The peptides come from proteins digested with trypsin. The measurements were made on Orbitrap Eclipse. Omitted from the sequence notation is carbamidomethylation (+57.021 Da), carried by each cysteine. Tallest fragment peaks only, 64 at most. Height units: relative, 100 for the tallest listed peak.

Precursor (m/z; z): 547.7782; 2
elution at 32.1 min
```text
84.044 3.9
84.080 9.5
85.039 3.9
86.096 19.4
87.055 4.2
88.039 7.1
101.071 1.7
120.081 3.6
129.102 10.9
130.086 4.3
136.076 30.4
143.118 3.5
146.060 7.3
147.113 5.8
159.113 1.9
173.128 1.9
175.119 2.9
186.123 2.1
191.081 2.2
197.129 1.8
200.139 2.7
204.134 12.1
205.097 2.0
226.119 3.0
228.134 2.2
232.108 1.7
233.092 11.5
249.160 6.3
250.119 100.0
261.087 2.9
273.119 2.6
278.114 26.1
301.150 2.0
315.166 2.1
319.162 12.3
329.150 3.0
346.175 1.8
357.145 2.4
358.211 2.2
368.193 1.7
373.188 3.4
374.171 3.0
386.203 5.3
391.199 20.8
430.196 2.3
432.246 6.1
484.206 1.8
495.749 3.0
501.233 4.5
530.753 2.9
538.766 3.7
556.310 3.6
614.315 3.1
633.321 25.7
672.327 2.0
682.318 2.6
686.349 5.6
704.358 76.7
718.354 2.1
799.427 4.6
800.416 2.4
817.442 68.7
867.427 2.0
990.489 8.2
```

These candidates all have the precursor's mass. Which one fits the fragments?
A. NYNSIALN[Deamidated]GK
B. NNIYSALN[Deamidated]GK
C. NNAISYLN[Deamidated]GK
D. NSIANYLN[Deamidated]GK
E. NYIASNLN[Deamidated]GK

Candidate E, NYIASNLN[Deamidated]GK.

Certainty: 99%
Interpreted peaks: 250.119 [a2+], 704.358 [y7+], 817.442 [y8+], 136.076 [imm. Y], 278.114 [b2+], 633.321 [y6+], 391.199 [b3+], 86.096 [imm. L/I], 319.162 [y3+], 204.134 [y2+], 129.102 [y1-H2O+], 84.080 [imm. K-NH3], 432.246 [y4+], 147.113 [y1+], 686.349 [y7-H2O+], 386.203 [IASN internal], 799.427 [y8-H2O+], 130.086 [y1-NH3+], 87.055 [a1+], 373.188 [b3-H2O+], 374.171 [b3-NH3+], 261.087 [b2-NH3+], 200.139 [NL-CO internal], 273.119 [ASN internal], 800.416 [y8-NH3+], 430.196 [SNLN[Deamidated] internal], 228.134 [NL internal], 186.123 [y2-H2O+], 315.166 [SNL internal], 301.150 [y3-H2O+]